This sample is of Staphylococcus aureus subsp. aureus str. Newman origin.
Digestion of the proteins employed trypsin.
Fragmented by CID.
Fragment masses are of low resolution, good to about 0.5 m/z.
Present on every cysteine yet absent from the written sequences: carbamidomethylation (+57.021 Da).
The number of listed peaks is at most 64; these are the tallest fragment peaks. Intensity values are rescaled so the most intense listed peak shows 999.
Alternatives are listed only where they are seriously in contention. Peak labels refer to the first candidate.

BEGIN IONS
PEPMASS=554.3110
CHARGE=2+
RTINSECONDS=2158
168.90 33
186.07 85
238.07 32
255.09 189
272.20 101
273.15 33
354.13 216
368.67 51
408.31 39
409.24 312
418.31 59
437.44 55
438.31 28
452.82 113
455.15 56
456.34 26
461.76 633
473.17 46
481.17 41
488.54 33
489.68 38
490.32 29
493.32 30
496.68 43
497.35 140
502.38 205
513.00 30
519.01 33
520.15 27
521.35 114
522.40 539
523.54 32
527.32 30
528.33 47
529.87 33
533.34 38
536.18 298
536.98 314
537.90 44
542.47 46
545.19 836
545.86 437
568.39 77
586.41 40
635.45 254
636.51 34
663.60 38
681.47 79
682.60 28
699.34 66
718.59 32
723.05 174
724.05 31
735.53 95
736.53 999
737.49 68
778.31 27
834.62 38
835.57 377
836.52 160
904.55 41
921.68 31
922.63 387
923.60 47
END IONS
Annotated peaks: 186.07 = b2 | 255.09 = b3-H2O or y2-NH3 | 272.20 = y2 | 354.13 = b4-H2O | 409.24 = y3 | 418.31 = y7 2+ | 452.82 = y8-H2O 2+ | 461.76 = y8 2+ | 497.35 = y9 2+ | 522.40 = y4 | 523.54 = y4 13C | 545.19 = precursor-H2O 2+ | 568.39 = b6-H2O | 586.41 = b6 | 635.45 = y5 | 636.51 = y5 13C | 681.47 = b7-H2O | 682.60 = b7-H2O 13C | 736.53 = y6 | 737.49 = y6 13C | 835.57 = y7 | 836.52 = b8 | 904.55 = y8-H2O | 922.63 = y8
Interpretation: NASVTILHSR[Label:13C(6)15N(4)] 0.99
Modifications: a heavy SILAC label on R10 | Elemental formula: C40[13C]6H80N12[15N]4O15 | Calculated mass: 1106.6072 Da | Precursor mass error: +0.2 ppm | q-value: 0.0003 | From protein: Bifunctional protein FolD (folD, A6QFS2) | Location: 182-191 | Organism: Staphylococcus aureus | Precursor neutral mass: 1106.607 Da | Residues whose order the peaks leave open: S9-R10